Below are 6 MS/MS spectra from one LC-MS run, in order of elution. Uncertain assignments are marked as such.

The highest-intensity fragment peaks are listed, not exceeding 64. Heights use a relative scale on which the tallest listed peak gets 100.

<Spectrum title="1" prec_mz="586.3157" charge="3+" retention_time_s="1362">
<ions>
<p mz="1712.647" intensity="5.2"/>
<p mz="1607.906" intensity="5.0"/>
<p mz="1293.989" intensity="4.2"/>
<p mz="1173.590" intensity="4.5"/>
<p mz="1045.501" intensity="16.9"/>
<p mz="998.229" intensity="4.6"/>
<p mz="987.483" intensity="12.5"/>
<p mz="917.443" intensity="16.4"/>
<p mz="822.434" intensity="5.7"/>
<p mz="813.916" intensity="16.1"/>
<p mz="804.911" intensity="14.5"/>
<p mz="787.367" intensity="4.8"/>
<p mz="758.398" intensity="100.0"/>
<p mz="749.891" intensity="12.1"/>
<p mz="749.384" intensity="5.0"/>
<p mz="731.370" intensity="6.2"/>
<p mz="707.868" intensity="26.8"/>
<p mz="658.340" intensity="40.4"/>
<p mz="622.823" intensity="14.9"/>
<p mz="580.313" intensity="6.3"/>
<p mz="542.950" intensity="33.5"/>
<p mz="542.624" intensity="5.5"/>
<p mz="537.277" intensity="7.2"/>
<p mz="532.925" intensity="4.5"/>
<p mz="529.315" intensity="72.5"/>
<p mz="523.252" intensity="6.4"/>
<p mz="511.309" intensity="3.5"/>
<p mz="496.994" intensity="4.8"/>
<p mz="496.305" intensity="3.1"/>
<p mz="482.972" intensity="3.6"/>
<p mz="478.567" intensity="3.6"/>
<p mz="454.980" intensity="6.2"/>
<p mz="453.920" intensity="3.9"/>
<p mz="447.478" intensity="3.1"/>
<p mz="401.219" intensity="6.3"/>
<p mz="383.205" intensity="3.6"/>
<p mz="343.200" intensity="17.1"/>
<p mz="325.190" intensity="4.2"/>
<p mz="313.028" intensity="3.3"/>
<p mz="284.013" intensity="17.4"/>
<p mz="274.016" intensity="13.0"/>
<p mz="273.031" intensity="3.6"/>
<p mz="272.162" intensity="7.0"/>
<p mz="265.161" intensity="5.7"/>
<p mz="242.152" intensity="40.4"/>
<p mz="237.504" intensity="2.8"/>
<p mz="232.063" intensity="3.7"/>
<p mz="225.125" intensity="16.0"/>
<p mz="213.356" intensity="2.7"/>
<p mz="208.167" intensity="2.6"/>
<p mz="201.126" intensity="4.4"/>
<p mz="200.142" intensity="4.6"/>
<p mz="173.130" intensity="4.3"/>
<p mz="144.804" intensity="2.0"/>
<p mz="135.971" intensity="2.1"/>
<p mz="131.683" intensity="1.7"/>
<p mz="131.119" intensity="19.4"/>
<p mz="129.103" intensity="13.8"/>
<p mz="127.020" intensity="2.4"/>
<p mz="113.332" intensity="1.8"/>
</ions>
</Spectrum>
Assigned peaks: 529.315 y4 | 265.161 y4^2 | 731.370 y6 +SD | 917.443 y8 +GE | 1045.501 y9 +Q | 523.252 y9^2 | 1173.590 y10 +K | 622.823 y11^2 +A | 658.340 y12^2 +A | 707.868 y13^2 +V | 758.398 y14^2 +T | 822.434 y15^2 +Q | 242.152 b2 +IQ | 343.200 b3 +T | 129.103 y1-H2O | 511.309 y4-H2O | 749.384 y14-H2O^2 | 749.891 y14-NH3^2 | 813.916 y15-NH3^2 | 225.125 b2-NH3 | 325.190 b3-H2O | 580.313 precursor-H2O^3 | 173.130 internal-TV-CO | 200.142 internal-AK | 201.126 internal-TV | 272.162 internal-TVA | 383.205 internal-PER
Sequence: IQTVAAKQGESDPERK
Estimated confidence: 99%
Next best: none
Calculated mass: 1755.9115 Da

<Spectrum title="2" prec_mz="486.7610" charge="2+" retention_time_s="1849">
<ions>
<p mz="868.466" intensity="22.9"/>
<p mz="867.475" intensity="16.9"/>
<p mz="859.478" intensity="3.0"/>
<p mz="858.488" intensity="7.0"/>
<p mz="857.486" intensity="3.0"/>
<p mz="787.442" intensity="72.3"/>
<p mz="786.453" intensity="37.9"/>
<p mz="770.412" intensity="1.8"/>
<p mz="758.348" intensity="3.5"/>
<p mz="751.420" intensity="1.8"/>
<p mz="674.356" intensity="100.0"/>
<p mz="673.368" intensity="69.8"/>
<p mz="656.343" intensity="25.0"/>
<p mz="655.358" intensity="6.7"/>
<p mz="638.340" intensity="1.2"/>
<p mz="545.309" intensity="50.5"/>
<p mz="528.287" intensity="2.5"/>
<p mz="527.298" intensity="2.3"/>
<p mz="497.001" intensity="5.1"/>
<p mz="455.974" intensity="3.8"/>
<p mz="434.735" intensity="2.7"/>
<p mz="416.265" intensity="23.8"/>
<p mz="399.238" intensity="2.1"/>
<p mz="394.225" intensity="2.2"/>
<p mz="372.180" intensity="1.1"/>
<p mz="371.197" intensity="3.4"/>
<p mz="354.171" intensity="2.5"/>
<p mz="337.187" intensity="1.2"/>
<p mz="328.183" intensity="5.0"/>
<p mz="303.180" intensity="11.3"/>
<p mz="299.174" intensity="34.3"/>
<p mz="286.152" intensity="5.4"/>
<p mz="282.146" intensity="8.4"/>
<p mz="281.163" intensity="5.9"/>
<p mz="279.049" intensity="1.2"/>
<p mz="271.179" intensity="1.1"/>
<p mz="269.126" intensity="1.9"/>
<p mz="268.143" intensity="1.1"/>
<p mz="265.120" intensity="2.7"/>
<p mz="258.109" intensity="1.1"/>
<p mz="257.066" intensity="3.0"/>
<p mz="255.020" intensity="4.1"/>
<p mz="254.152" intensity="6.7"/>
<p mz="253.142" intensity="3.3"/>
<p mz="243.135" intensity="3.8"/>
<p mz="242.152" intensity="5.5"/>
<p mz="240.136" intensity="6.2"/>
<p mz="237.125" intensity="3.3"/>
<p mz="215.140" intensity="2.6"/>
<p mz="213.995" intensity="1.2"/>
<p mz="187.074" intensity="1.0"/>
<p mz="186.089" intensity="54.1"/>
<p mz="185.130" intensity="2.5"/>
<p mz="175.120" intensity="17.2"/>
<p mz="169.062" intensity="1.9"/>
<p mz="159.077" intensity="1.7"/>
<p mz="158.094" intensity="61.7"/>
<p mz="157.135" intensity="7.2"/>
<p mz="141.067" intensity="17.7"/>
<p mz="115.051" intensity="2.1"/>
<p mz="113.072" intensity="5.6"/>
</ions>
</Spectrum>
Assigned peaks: 175.120 y1 +R | 303.180 y2 +Q | 416.265 y3 +I | 545.309 y4 +E | 674.356 y5 +Q[Deamidated] | 787.442 y6 +I | 394.225 y6^2 | 186.089 b2 +NA | 299.174 b3 +I | 286.152 y2-NH3 | 399.238 y3-NH3 | 527.298 y4-H2O | 528.287 y4-NH3 | 656.343 y5-H2O | 770.412 y6-NH3 | 169.062 b2-NH3 | 281.163 b3-H2O | 282.146 b3-NH3 | 158.094 a2 | 271.179 a3 | 157.135 internal-AI-CO | 185.130 internal-AI | 215.140 internal-IQ[Deamidated]-CO | 242.152 internal-IQ | 243.135 internal-IQ[Deamidated] | 354.171 internal-IQ[Deamidated]E-H2O | 371.197 internal-EIQ | 372.180 internal-IQ[Deamidated]E
Sequence: NAIQ[Deamidated]EIQR
Estimated confidence: 70%
Next best: NAIQEIQR picked at isotope +1 (prob. 20%)
Deamidation and a 13C precursor both add about 1 Da.

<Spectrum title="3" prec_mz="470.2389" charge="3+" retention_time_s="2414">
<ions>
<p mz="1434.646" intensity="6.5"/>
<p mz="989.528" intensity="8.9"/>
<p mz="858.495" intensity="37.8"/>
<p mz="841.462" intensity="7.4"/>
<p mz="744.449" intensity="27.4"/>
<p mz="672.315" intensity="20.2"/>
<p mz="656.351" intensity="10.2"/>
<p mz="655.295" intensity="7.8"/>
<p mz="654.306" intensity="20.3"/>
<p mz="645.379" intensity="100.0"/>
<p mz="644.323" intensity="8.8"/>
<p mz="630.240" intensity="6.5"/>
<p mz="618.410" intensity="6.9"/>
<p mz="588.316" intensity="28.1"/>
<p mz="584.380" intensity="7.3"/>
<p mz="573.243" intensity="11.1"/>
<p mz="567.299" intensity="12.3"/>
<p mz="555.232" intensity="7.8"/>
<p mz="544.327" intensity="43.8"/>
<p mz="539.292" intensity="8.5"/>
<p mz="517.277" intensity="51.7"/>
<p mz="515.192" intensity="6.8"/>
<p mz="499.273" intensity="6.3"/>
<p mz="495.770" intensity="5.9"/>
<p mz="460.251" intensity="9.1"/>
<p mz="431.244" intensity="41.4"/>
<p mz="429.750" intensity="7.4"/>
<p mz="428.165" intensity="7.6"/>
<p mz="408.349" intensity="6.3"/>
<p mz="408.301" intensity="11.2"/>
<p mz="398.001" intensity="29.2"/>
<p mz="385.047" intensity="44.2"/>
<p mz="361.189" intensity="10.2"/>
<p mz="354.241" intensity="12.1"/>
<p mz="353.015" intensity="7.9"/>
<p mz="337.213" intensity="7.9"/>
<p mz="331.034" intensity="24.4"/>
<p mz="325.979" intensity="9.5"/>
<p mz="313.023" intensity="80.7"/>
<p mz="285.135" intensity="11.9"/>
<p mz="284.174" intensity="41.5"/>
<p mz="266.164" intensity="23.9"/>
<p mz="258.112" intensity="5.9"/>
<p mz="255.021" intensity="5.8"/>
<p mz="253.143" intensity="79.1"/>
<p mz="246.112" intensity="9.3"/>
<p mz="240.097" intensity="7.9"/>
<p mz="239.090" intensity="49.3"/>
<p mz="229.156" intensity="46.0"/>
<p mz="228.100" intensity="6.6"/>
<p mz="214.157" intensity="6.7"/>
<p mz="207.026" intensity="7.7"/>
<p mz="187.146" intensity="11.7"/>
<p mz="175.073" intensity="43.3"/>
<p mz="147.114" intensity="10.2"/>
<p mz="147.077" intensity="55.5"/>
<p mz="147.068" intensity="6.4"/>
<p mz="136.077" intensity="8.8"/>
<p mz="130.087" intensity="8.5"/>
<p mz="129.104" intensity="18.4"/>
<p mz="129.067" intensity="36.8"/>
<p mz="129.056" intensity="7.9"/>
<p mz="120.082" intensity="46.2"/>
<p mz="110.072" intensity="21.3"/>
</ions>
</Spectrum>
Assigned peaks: 147.114 y1 +K | 284.174 y2 +H | 431.244 y3 +F | 544.327 y4 +L | 645.379 y5 +T | 744.449 y6 +V | 858.495 y7 +N | 429.750 y7^2 | 989.528 y8 +M | 567.299 y10^2 +GS | 175.073 b2 +SS | 129.104 y1-H2O | 130.087 y1-NH3 | 266.164 y2-H2O | 841.462 y7-NH3 | 258.112 b3-H2O | 147.077 a2 | 228.100 internal-STG-H2O | 246.112 internal-STG | 499.273 internal-TLFH | 110.072 Imm-H | 120.082 Imm-F
Sequence: SSTGSMNVTLFHK
Estimated confidence: 99%
Next best: none
Calculated mass: 1407.6816 Da

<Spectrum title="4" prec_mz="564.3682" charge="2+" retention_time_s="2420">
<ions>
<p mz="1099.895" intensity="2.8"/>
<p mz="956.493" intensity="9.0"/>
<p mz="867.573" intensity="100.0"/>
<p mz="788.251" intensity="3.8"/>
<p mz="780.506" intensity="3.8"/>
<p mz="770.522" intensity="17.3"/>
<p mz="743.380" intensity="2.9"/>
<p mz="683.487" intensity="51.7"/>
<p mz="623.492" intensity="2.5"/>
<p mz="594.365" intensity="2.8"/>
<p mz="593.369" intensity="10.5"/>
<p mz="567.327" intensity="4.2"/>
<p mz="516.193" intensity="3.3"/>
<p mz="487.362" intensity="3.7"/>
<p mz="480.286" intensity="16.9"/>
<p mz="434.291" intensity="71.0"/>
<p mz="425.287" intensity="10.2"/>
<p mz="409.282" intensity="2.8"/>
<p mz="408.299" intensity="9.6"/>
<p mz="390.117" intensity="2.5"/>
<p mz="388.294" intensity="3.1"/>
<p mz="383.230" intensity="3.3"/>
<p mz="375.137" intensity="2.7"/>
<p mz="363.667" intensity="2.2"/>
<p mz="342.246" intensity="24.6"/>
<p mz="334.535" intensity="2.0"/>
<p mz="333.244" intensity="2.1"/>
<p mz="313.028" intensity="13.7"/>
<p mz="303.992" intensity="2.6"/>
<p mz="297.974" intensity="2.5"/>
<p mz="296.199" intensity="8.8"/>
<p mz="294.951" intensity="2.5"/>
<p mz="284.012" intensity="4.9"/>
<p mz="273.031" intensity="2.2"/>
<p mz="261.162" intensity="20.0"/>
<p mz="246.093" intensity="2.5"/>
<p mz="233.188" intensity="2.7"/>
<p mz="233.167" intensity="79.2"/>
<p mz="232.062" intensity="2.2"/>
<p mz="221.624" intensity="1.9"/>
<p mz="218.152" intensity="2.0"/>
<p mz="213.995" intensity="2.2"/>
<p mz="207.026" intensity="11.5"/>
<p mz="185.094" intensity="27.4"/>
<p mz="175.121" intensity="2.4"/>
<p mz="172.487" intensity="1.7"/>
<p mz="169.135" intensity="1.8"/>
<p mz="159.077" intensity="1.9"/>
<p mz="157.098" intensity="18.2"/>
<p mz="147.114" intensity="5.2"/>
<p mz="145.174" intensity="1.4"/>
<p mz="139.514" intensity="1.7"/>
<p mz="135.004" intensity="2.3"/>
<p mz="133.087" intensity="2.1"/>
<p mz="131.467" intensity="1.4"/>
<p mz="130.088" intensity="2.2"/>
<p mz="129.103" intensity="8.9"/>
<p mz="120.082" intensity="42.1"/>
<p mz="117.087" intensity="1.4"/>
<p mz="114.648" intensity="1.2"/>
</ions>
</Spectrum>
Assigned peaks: 147.114 y1 +K | 388.294 y3 +IK | 487.362 y4 +V | 683.487 y6 +PV | 342.246 y6^2 | 770.522 y7 +S | 867.573 y8 +P | 434.291 y8^2 | 261.162 b2 +FL | 129.103 y1-H2O | 130.088 y1-NH3 | 425.287 y8-H2O^2 | 233.167 a2 | 157.098 internal-PS-CO | 185.094 internal-PS | 296.199 internal-PVV | 383.230 internal-SPVV | 409.282 internal-PVVI | 480.286 internal-PSPVV | 593.369 internal-PSPVVI | 120.082 Imm-F
Sequence: FLPSPVVIKK
Estimated confidence: 99%
Next best: none
Calculated mass: 1126.7114 Da

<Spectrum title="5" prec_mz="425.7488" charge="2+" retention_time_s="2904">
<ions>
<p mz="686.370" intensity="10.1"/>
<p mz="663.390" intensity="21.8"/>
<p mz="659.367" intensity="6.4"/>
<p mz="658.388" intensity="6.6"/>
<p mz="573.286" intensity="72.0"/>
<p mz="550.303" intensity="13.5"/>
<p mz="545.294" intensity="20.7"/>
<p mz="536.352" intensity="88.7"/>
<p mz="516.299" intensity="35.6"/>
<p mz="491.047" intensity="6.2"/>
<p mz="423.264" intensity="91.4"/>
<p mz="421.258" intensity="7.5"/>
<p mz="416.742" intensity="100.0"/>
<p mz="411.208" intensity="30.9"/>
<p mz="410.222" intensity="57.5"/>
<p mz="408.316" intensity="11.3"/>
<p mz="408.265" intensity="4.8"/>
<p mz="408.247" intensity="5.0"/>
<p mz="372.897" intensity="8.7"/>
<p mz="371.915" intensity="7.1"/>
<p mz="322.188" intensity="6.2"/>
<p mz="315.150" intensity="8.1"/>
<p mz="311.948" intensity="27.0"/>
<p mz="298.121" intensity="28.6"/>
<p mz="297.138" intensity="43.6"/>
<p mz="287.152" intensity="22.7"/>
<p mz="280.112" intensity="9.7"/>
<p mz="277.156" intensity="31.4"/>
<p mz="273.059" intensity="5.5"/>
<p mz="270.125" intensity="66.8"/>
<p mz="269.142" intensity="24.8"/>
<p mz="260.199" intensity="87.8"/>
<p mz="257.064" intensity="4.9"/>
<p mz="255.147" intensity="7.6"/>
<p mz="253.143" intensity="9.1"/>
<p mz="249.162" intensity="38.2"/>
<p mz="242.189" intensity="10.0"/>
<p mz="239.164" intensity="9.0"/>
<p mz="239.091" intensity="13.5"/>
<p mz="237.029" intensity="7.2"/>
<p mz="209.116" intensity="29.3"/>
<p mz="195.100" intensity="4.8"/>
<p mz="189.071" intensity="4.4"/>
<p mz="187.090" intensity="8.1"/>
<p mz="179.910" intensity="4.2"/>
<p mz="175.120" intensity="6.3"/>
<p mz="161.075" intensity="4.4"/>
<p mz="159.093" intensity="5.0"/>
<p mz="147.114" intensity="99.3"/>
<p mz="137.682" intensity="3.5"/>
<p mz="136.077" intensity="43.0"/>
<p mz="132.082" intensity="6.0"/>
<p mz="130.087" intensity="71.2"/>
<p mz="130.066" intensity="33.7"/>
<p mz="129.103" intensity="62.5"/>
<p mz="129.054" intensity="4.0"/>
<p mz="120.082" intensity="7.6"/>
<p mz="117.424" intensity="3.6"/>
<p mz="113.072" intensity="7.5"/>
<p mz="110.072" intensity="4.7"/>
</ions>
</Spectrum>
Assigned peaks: 147.114 y1 +K | 260.199 y2 +L | 423.264 y3 +Y | 536.352 y4 +L | 315.150 b2 +QW | 129.103 y1-H2O | 130.087 y1-NH3 | 242.189 y2-H2O | 297.138 b2-H2O | 298.121 b2-NH3 | 410.222 b3-H2O | 411.208 b3-NH3 | 573.286 b4-H2O | 686.370 b5-H2O | 287.152 a2 | 416.742 precursor-H2O^2 | 249.162 internal-LY-CO | 277.156 internal-LY | 136.077 Imm-Y | 159.093 Imm-W
Sequence: QWLYLK
Estimated confidence: 95%
Next best: none
Calculated mass: 849.4749 Da

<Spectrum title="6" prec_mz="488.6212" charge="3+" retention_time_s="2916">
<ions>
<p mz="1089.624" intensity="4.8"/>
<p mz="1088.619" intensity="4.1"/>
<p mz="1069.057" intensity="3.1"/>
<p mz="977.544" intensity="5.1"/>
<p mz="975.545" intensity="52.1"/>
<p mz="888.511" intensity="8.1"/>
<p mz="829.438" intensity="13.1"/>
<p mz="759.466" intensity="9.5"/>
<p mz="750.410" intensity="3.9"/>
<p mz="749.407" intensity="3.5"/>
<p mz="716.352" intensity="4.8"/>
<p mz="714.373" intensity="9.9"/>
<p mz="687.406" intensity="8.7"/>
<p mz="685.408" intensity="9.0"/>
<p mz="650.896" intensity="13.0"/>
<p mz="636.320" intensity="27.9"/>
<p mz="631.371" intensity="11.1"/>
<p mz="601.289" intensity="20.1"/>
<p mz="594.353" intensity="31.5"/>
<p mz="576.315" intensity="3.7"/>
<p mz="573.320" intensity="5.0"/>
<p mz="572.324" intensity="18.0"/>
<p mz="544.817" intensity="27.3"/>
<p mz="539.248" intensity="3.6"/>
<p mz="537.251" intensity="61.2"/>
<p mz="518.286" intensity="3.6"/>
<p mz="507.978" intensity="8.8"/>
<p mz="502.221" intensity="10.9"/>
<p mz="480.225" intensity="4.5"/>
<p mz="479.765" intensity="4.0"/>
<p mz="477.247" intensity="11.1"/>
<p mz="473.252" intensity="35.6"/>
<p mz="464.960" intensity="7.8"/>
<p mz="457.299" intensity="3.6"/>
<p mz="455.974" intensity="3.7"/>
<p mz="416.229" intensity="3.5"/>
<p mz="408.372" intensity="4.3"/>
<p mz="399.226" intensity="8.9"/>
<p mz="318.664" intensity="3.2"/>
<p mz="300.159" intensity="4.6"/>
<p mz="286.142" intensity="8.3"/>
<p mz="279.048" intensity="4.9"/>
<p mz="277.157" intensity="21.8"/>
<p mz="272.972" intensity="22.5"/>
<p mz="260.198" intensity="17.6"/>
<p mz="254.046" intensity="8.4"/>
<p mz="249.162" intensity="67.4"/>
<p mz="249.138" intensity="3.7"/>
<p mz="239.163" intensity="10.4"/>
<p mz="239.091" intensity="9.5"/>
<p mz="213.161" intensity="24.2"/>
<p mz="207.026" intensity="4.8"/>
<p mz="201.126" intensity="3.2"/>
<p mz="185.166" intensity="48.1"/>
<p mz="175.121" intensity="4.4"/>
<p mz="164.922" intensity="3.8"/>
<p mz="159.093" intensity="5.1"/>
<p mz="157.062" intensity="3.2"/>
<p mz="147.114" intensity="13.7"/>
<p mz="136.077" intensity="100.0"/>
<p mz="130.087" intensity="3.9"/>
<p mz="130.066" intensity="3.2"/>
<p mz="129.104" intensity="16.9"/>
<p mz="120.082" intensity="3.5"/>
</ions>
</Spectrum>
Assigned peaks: 147.114 y1 +K | 260.198 y2 +I | 518.286 y4 +EE | 631.371 y5 +L | 759.466 y6 +K | 888.511 y7 +E | 975.545 y8 +S | 1088.619 y9 +I | 544.817 y9^2 | 594.353 y10^2 +V | 650.896 y11^2 +L | 277.157 b2 +YL | 129.104 y1-H2O | 130.087 y1-NH3 | 479.765 y8-NH3^2 | 249.162 a2 | 185.166 internal-LV-CO | 201.126 internal-IS | 213.161 internal-LV | 136.077 Imm-Y | 1089.624 y9 iso1
Sequence: YLVISEKLEEIK
Estimated confidence: 99%
Next best: none
Calculated mass: 1462.8283 Da

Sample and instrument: The sample derives from Homo sapiens. The digesting enzyme was trypsin. The method of fragmentation was HCD.